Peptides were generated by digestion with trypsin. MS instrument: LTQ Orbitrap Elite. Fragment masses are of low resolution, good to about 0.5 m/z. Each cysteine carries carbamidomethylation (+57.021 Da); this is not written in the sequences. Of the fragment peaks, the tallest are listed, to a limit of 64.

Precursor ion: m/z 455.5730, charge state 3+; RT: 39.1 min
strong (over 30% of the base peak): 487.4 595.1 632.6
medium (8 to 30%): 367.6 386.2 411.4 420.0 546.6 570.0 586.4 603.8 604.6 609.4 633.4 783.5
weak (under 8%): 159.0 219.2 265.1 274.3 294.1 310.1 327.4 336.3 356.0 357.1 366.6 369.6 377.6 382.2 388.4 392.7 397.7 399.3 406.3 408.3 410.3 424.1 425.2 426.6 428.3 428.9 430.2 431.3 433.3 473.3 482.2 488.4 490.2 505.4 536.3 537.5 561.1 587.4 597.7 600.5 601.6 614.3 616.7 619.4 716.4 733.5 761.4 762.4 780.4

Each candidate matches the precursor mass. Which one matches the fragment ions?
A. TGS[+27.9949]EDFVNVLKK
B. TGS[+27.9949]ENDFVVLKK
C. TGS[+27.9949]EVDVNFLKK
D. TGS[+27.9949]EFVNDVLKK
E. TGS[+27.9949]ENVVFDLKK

Option: B; peptide: TGS[+27.9949]ENDFVVLKK. Matches (b and y ions) = 11 for A, 14 for B, 9 for C, 11 for D and 10 for E.

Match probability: 85%
Explained peaks: 159.0 b2; 367.6 y6^2; 388.4 y3; 487.4 y4; 488.4 y4+i; 546.6 y9^2; 586.4 y5; 587.4 y5+i; 603.8 y10^2; 632.6 y11^2; 733.5 y6